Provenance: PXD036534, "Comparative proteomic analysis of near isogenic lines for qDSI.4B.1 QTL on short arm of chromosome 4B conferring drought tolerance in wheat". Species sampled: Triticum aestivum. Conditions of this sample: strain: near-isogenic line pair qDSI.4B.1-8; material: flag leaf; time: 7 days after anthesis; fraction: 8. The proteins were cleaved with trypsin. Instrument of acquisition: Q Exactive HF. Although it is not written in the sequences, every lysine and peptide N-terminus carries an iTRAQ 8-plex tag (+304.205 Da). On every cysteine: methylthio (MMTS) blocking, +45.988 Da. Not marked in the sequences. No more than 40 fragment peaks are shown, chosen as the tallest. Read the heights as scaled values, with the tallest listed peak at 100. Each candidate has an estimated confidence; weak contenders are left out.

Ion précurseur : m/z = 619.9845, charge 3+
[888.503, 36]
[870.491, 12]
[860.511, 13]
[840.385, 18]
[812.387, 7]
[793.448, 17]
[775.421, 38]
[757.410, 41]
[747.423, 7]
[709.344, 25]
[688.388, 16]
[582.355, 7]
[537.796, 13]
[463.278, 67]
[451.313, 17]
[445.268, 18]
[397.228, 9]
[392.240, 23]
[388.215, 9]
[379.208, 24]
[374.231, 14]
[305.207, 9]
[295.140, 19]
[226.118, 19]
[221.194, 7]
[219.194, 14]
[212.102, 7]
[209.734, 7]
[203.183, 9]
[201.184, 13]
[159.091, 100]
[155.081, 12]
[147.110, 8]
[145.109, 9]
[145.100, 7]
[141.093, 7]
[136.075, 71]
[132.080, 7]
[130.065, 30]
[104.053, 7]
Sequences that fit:
#1 SMEGMPGAPNMK [near certain]
Monoisotopic mass: 1856.9408 Da
Precursor mass error: -4.9 ppm
Cleavages seen: 6 of 11
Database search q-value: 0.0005
Neutral mass: 1856.932 Da
Residues whose order the peaks leave open: M2-G4, P6-A8, P9-N10
Assigned peaks: 104.053 is immonium M, 392.240 is b1, 397.228 is y4 2+, 451.313 is y1, 582.355 is y2, 709.344 is b4, 793.448 is y4, 812.387 is a5, 840.385 is b5